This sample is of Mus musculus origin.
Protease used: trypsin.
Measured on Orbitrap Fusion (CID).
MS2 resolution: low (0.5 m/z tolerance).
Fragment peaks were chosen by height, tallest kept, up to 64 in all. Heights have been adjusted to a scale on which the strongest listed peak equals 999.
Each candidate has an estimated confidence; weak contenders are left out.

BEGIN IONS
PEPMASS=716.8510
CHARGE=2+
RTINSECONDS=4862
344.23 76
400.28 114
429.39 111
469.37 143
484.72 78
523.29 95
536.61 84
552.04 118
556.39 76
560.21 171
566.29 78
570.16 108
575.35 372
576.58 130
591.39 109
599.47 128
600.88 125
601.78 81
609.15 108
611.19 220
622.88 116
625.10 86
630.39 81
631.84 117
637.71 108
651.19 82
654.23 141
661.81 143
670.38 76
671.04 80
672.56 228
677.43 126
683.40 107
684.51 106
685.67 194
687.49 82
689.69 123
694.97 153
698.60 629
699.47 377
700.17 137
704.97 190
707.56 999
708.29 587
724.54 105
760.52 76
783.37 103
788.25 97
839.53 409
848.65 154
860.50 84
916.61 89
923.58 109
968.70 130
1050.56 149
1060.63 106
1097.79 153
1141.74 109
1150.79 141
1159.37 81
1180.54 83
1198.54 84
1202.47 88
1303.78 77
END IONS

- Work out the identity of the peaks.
  611.19: y5
724.54: y6
839.53: y7
968.70: y8
484.72: y8++
1097.79: y9
1198.54: y10
1050.56: b9
566.29: a5
708.29: precursor-H2O++

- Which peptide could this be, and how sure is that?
  AYTEEDLDLVEK(+8.01) - 99%

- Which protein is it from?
  C-1-tetrahydrofolate synthase, cytoplasmic (Mthfd1, Q922D8), residues 722 to 733.

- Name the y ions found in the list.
  y5, y6, y7, y8, y9 and y10.

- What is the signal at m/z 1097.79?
  m/z 1097.79 is identified as y9, representing the last 9 residues (EEDLDLVEK), charge 1+.

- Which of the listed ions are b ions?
  b9.